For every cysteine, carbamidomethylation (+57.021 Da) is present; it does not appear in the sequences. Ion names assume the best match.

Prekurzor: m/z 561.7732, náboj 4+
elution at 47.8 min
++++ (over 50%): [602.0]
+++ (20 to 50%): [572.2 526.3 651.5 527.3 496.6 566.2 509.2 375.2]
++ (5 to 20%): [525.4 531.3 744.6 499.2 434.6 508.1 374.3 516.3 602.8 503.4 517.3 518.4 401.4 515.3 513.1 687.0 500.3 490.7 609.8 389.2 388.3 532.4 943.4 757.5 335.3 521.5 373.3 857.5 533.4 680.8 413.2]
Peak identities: y_11^2 602.0, y_12^2 +V 651.5, y_15^2 +PEW 857.5, b_6 531.3, b_8 +PE 757.5, b_9 +W 943.4, y_3-H2O 375.2, b_11^2 or y_15^3 572.2, b_13^2 or y_19^3 687.0, y_13^2 or y_6 744.6
Top hit: ADGSSLPEWVTDNAGTLHFAR (prob. 0.90)
Modifications: none; Elemental formula: C98H146N28O33; Share of listed intensity explained: 39%; Cleavages seen: 4 of 20; Stretches of unproven order: A1-L6, P7-E8, T11-R21

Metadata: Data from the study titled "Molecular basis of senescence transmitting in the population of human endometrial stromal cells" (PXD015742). The sample was prepared from Homo sapiens. Experimental condition: strain: endometrial stromal cells from menstrual blood; material: conditioned medium (secretome); treatment: untreated (young control); medium: serum-free DMEM/F12, 16 h conditioning. Enzymatic digestion was performed using trypsin. The spectra were recorded on LTQ Orbitrap Velos. Expect fragment mass errors of up to 0.5 m/z.